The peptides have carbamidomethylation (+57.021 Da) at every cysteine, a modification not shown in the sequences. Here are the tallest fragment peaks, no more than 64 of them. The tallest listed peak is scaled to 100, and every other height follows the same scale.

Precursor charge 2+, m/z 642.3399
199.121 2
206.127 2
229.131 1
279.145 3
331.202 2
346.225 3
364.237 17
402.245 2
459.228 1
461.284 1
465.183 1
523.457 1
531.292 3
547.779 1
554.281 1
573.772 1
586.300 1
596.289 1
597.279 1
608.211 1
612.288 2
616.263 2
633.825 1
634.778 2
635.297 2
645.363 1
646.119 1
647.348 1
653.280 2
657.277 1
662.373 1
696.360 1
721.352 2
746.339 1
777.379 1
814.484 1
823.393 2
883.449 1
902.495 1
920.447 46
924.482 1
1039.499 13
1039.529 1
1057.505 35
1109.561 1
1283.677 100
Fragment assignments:
- y4, 402.245
- y5 +E, 531.292
- y7 +EY, 823.393
- y8 +P, 920.447
- y9 +H, 1057.505
- b3 +LIH, 364.237
- b4 +P, 461.284
- b10, 1109.561
- y9-H2O, 1039.499
- b3-H2O, 346.225
- prec-NH3^2, 633.825
- prec, 1283.677
Best match: LIHPEYEAGVR
Confidence in the match: 0.99
Theoretical neutral mass: 1282.6670 Da
Mass error: -1.4 ppm
Intensity explained: 82%
Protein: Catalase (katA, P0A327)
Protein positions: 465-475
Observed mass: 1282.665 Da
Order not fixed by the main ion series: E5-Y6, A8-V10

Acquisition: The sample material stems from Brucella abortus. The sample: material: cell lysate; extract: Strep-tag affinity pull-down of MpcA (MagStrep XT beads). Peptides were produced with trypsin as the protease. Spectrometer: timsTOF Pro.